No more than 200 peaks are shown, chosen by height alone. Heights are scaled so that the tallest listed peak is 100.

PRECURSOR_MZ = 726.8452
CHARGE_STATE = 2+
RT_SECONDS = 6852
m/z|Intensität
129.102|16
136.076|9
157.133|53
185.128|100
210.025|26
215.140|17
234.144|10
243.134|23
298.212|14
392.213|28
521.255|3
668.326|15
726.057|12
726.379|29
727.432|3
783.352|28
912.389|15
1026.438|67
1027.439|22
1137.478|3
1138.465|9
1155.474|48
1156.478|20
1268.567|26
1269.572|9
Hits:
1. LALENEDFESASK (99%)
Modifications: none | Elemental formula: C62H97N15O25 | Theoretical neutral mass: 1451.6780 Da | Explained intensity: 87% | From protein: Response regulator/TPR domain protein (PP_0768, Q88PT0) | Protein positions: 275-287 | Taxon: Pseudomonas putida | Measured neutral mass: 1451.676 Da | Residues whose order the peaks leave open: L1-A2, S10-A11, S12-K13
Ion assignments:
| m/z | ion |
|---|---|
| 185.13 | b2 |
| 1026.44 | y9 |
| 157.13 | a2 |
| 1155.47 | y10 |
| 392.21 | y4 |
| 783.35 | y7 |
| 1268.57 | y11 |
| 243.13 | internal-LE |
| 1027.44 | y9 13C |
| 1156.48 | y10 13C |
| 215.14 | internal-LE-CO |
| 129.10 | y1-H2O |
| 668.33 | y6 |
| 912.39 | y8 |
| 298.21 | b3 |
| 234.14 | y2 |
| 1269.57 | y11 13C |
| 1138.47 | y10-NH3 |
| 521.26 | y5 |
| 1137.48 | y10-H2O |

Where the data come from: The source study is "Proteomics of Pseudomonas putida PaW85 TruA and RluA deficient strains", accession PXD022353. In terms of species, the sample is from Pseudomonas putida KT2440. Enzyme used for proteolysis: trypsin. Instrument = LTQ Orbitrap XL.